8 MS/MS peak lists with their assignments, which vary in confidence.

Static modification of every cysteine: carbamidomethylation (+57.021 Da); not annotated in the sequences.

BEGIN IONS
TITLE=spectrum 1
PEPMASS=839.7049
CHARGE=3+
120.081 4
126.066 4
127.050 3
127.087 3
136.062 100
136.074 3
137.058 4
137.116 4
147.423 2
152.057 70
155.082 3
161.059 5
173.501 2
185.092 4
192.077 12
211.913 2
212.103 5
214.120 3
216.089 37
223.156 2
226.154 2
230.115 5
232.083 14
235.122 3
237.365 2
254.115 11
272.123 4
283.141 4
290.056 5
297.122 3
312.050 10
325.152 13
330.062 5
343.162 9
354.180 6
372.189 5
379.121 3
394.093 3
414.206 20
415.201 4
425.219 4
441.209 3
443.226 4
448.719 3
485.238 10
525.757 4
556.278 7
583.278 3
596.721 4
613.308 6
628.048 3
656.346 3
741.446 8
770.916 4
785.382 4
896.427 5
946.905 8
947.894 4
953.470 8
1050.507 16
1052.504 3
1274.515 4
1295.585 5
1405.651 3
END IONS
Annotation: nothing assigned
Peptide: unassigned

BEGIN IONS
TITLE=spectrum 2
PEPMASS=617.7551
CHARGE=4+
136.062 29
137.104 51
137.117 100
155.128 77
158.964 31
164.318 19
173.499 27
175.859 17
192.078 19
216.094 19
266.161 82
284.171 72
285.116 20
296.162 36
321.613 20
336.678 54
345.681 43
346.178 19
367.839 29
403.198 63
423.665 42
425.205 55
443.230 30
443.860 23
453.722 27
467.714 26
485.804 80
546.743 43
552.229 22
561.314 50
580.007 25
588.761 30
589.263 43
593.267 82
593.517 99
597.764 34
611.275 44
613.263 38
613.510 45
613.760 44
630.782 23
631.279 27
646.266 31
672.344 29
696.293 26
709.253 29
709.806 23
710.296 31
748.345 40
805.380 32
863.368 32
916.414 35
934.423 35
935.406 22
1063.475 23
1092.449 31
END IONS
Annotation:
155.13: y1
284.17: y2
709.25: y5
423.67: y6²⁺
552.23: y9²⁺
646.27: y11²⁺
296.16: b2
425.21: b3
561.31: b4
345.68: b5²⁺
805.38: b6
403.20: b6²⁺
934.42: b7
467.71: b7²⁺
1063.48: b8
589.26: b9²⁺
137.12: y1-H2O
266.16: y2-H2O
611.28: y5-H3PO4
748.35: y6-H3PO4
863.37: y7-H3PO4
1092.45: y10-H3PO4
546.74: y10-H3PO4²⁺
672.34: b5-H2O
336.68: b5-H2O²⁺
916.41: b7-H2O
630.78: b10-H2O²⁺
631.28: b10-NH3²⁺
709.81: b12-H2O²⁺
710.30: b12-NH3²⁺
593.27: precursor-H3PO4⁴⁺
613.26: precursor-H2O⁴⁺
613.51: precursor-NH3⁴⁺
346.18: b5²⁺+i
593.52: precursor-H3PO4⁴⁺+i
613.76: precursor-NH3⁴⁺+i
Peptide: R[+10.0083]EEK[+8.0142]EDEENTSAADHS[+79.9663]EEEK[+8.0142], probability 99%

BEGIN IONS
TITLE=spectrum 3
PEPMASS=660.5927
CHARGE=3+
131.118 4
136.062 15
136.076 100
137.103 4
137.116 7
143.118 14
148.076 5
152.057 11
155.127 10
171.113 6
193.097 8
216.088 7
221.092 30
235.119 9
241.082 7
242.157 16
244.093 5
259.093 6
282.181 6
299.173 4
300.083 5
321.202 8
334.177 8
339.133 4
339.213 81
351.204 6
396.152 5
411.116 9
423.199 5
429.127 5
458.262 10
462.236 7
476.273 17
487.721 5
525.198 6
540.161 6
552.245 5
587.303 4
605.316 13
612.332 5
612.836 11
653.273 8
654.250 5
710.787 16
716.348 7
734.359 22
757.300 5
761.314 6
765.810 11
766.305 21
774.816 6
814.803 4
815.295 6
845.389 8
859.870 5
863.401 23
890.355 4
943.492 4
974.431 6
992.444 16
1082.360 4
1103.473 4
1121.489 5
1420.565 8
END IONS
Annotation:
155.13: y1
242.16: y2
339.21: y3
476.27: y4
605.32: y5
734.36: y6
863.40: y7
992.44: y8
1121.49: y9
221.09: b2
334.18: b3
462.24: b4
137.12: y1-H2O
321.20: y3-H2O
458.26: y4-H2O
587.30: y5-H2O
716.35: y6-H2O
845.39: y7-H2O
423.20: y7-H2O²⁺
974.43: y8-H2O
487.72: y8-H2O²⁺
1103.47: y9-H2O
552.25: y9-H2O²⁺
653.27: y11-H3PO4²⁺
1420.57: y12-H3PO4
710.79: y12-H3PO4²⁺
774.82: y13-H3PO4²⁺
814.80: y13-H2O²⁺
815.30: y13-NH3²⁺
859.87: y15-H3PO4²⁺
761.31: b7-H3PO4
890.36: b8-H3PO4
193.10: a2
143.12: int GL-CO
171.11: int GL
235.12: int HP
241.08: int EE-H2O
244.09: int QD
259.09: int EE
299.17: int GLQ
396.15: int EEH
525.20: int EEEH
136.08: immonium Y
Peptide: YGLQDS[+79.9663]DEEEEEHPSK[+8.0142], probability 99%

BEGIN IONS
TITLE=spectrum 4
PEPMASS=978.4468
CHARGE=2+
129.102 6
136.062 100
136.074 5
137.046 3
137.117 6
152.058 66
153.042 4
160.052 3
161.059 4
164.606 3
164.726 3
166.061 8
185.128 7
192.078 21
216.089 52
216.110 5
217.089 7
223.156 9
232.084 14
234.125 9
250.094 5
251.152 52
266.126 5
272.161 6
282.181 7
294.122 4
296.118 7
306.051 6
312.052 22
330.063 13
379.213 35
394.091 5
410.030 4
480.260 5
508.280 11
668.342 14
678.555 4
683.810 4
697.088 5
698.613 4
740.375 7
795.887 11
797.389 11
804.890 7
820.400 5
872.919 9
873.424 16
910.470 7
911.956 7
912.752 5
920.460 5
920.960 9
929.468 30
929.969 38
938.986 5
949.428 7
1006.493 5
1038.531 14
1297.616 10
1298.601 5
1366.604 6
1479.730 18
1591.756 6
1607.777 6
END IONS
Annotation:
185.13: y1
272.16: y2
480.26: y4
668.34: y6
797.39: y7
910.47: y8
1038.53: y9
1297.62: y12
251.15: b2
379.21: b3
1479.73: y14-H3PO4
1607.78: y15-H3PO4
872.92: y16-H3PO4²⁺
820.40: b8-H3PO4
223.16: a2
929.47: precursor-H3PO4²⁺
873.42: y16-H3PO4²⁺+i
929.97: precursor-H3PO4²⁺+i
1298.60: y12+i
Peptide: LHQLS[+79.9663]GSDQLESTAHSR[+10.0083], probability 90%; LHQLSGS[+79.9663]DQLESTAHSR[+10.0083], probability 5%

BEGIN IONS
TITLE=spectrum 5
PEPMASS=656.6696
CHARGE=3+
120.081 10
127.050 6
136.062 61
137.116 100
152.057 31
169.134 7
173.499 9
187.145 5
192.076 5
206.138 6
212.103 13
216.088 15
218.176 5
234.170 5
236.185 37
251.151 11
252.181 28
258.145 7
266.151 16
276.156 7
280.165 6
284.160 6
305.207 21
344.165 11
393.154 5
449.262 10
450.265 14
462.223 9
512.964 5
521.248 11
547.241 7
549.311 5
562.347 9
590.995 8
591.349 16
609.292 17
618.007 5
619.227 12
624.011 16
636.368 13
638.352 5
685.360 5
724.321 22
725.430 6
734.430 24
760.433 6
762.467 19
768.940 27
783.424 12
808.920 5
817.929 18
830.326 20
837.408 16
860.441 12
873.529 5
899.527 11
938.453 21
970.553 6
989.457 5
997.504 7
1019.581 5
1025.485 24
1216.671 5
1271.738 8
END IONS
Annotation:
252.18: y2
547.24: y5
860.44: y8
997.50: y9
685.36: y13²⁺
783.42: y15²⁺
236.19: b2
137.12: y1-H2O
234.17: y2-H2O
449.26: y5-H3PO4
562.35: y6-H3PO4
762.47: y8-H3PO4
899.53: y9-H3PO4
450.27: y9-H3PO4²⁺
970.55: y10-H3PO4
1271.74: y13-H3PO4
636.37: y13-H3PO4²⁺
734.43: y15-H3PO4²⁺
817.93: y16-H3PO4²⁺
218.18: b2-H2O
305.21: b3-H3PO4
873.53: b9-H3PO4
549.31: b11-H3PO4²⁺
624.01: precursor-H3PO4³⁺
266.15: int PVS-H2O
284.16: int PVS
Peptide: VK[+8.0142]S[+79.9663]PVSLTAHSLIGAS[+79.9663]PK[+8.0142], probability 99%

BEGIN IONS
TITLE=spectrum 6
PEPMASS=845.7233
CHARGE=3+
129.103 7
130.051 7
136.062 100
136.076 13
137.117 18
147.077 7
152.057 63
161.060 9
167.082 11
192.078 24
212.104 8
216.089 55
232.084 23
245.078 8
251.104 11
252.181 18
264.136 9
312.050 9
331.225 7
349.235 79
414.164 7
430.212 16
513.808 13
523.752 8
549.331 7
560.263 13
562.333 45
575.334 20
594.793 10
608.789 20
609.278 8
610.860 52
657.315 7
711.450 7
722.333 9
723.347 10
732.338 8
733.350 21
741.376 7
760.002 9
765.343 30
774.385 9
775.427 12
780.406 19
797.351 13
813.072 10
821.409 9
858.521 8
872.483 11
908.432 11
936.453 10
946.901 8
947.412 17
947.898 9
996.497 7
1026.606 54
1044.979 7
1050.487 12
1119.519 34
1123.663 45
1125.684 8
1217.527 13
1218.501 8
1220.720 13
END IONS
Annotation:
252.18: y2
349.24: y3
575.33: y5
711.45: y6
858.52: y7
1026.61: y9
513.81: y9²⁺
1123.66: y10
562.33: y10²⁺
1220.72: y11
610.86: y11²⁺
137.12: y1-H2O
331.23: y3-H2O
212.10: b3-H3PO4
414.16: b5-H3PO4
821.41: b8-H3PO4
936.45: b9-H3PO4
1050.49: b10-H3PO4
1044.98: b19-H3PO4²⁺
813.07: precursor-H3PO4³⁺
549.33: int PPAFK[+8.0142]
Peptide: AAS[+79.9663]SDQLR[+10.0083]DNS[+79.9663]PPPAFK[+8.0142]PEPPK[+8.0142], probability 55%; AASS[+79.9663]DQLR[+10.0083]DNS[+79.9663]PPPAFK[+8.0142]PEPPK[+8.0142], probability 45%

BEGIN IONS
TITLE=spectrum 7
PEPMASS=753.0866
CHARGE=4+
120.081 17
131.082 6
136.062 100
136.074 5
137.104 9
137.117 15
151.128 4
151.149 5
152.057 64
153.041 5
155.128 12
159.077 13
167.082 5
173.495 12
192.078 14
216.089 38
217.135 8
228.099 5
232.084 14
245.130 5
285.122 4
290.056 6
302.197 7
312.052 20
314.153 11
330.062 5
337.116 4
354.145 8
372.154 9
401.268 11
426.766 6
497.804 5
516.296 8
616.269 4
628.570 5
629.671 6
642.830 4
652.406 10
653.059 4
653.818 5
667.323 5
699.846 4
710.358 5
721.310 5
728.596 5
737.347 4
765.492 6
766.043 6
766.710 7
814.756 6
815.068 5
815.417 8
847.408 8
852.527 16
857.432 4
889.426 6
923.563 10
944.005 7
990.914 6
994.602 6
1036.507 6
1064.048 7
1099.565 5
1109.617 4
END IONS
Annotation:
155.13: y1
302.20: y2
401.27: y3
516.30: y4
652.41: y5
765.49: y6
852.53: y7
426.77: y7²⁺
923.56: y8
994.60: y9
497.80: y9²⁺
944.01: y17²⁺
629.67: y17³⁺
766.04: y21³⁺
815.07: y22³⁺
847.41: y23³⁺
159.08: b2
137.12: y1-H2O
1064.05: y20-H3PO4²⁺
1099.57: y21-H3PO4²⁺
228.10: b3-H2O
285.12: b4-H2O
372.15: b5-H3PO4
131.08: a2
728.60: precursor-H3PO4⁴⁺
120.08: immonium F
Peptide: TGSGS[+79.9663]PFAGNS[+79.9663]PAR[+10.0083]EGEQDAASLK[+8.0142]DVFK[+8.0142], probability 60%; TGS[+79.9663]GSPFAGNS[+79.9663]PAR[+10.0083]EGEQDAASLK[+8.0142]DVFK[+8.0142], probability 35%

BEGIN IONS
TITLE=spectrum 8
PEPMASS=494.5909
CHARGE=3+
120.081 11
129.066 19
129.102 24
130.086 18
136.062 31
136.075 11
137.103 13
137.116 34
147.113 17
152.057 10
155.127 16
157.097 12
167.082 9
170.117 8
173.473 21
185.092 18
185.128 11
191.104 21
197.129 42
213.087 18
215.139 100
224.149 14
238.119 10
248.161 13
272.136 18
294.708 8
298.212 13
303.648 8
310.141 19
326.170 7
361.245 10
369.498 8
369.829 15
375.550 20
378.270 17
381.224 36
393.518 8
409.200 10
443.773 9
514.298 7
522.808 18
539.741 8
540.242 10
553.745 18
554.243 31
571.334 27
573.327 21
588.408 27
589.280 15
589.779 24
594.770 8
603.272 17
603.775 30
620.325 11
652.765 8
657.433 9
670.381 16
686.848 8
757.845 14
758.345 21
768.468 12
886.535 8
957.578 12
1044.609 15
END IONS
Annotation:
155.13: y1
378.27: y3
588.41: y5
294.71: y5²⁺
620.33: y11²⁺
137.12: y1-H2O
361.25: y3-NH3
657.43: y6-H3PO4
886.54: y8-H3PO4
443.77: y8-H3PO4²⁺
957.58: y9-H3PO4
1044.61: y10-H3PO4
522.81: y10-H3PO4²⁺
571.33: y11-H3PO4²⁺
215.14: a2
Peptide: EIPSATQS[+79.9663]PISK[+8.0142]K[+8.0142], probability 95%

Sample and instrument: This one is from Homo sapiens. Spectrometer: Orbitrap Fusion.